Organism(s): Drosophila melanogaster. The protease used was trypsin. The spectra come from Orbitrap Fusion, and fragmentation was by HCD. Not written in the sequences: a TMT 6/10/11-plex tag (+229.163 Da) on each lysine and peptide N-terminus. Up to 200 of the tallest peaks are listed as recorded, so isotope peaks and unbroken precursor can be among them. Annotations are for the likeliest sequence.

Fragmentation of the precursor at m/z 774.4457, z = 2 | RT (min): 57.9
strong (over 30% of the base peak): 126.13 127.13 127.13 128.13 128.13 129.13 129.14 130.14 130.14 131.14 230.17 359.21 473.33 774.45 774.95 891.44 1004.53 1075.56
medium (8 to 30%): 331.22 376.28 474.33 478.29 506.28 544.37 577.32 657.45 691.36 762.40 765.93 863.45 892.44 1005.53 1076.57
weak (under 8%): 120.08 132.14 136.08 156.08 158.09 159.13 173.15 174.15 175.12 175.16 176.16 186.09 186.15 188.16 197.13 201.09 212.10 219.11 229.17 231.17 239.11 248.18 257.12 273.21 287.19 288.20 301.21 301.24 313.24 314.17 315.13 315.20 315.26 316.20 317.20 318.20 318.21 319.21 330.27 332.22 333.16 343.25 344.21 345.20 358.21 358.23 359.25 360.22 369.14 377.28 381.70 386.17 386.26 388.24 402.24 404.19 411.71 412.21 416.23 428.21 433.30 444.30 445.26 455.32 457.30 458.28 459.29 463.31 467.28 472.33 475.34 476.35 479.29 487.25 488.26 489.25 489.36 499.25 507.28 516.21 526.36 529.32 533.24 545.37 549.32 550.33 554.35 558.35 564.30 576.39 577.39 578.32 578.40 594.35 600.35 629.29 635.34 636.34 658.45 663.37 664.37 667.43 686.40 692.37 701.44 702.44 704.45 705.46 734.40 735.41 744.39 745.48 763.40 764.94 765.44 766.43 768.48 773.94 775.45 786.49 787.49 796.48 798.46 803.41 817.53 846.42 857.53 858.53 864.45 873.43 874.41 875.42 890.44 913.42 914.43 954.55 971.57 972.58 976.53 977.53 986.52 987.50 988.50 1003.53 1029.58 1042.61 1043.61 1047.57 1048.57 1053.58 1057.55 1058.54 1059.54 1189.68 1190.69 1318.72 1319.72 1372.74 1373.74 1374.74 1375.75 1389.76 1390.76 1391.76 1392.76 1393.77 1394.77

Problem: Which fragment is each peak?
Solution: y1 +K (376.28); y2 +P (473.33); y3 +A (544.37); y4 +L (657.45); y5 +E (786.49); y6 +A (857.53); y7 +N (971.57); y8 +A (1042.61); y9 +F (1189.68); b1 +E (359.21); b2 +F (506.28); b3 +A (577.32); b4 +N (691.36); b5 +A (762.40); b6 +E (891.44); b7 +L (1004.53); b8 +A (1075.56); y1-NH3 (359.25); y2-H2O (455.32); y3-H2O (526.36); y5-H2O (768.48); y7-NH3 (954.55); b5-H2O (744.39); b6-H2O (873.43); b6-NH3 (874.41); b7-H2O (986.52); b7-NH3 (987.50); b8-H2O (1057.55); b8-NH3 (1058.54); a1 (331.22); a2 (478.29); a3 (549.32); a4 (663.37); a5 (734.40); a6 (863.45); a7 (976.53); a8 (1047.57); precursor-H2O++ (765.44); precursor-NH3++ (765.93); precursor++ (774.45); internal-AN-CO (158.09); internal-AN (186.09); internal-AE (201.09); internal-FA (219.11); internal-ANA (257.12); internal-AEL (314.17); internal-NAE (315.13); internal-FAN (333.16); internal-ANAE (386.17); internal-FANA (404.19); internal-NAEL (428.21); imm F (120.08); intact tag (230.17); tag reporter (126.13); tag reporter (127.13); tag reporter (127.13); tag reporter (128.13); tag reporter (128.13); tag reporter (129.13); tag reporter (129.14); tag reporter (130.14); tag reporter (130.14); tag reporter (131.14); tag reporter isotope (132.14); intact tag isotope (231.17); a1 isotope (332.22); b1 isotope (360.22); y1 isotope (377.28); y2 isotope (474.33); a2 isotope (479.29); b2 isotope (507.28); y3 isotope (545.37); a3 isotope (550.33); b3 isotope (578.32); y4 isotope (658.45); a4 isotope (664.37); b4 isotope (692.37); a5 isotope (735.41); b5 isotope (763.40); precursor-NH3++ isotope (766.43); precursor++ isotope (774.95); precursor++ 2nd isotope (775.45); y5 isotope (787.49); y6 isotope (858.53); a6 isotope (864.45); b6-NH3 isotope (875.42); b6 isotope (892.44); y7 isotope (972.58); a7 isotope (977.53); b7-NH3 isotope (988.50); b7 isotope (1005.53); y8 isotope (1043.61); a8 isotope (1048.57); b8-NH3 isotope (1059.54); b8 isotope (1076.57); y9 isotope (1190.69)

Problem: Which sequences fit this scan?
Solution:
1. EFANAELAPK | 99%

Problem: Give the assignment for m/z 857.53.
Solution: m/z 857.53 is labelled y6, which refers to the last 6 residues (AELAPK), charge 1+.

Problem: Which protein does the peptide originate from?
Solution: Short-chain specific acyl-CoA dehydrogenase, mitochondrial (Dmel\CG4860, Q9VGC2), residues 50 to 59.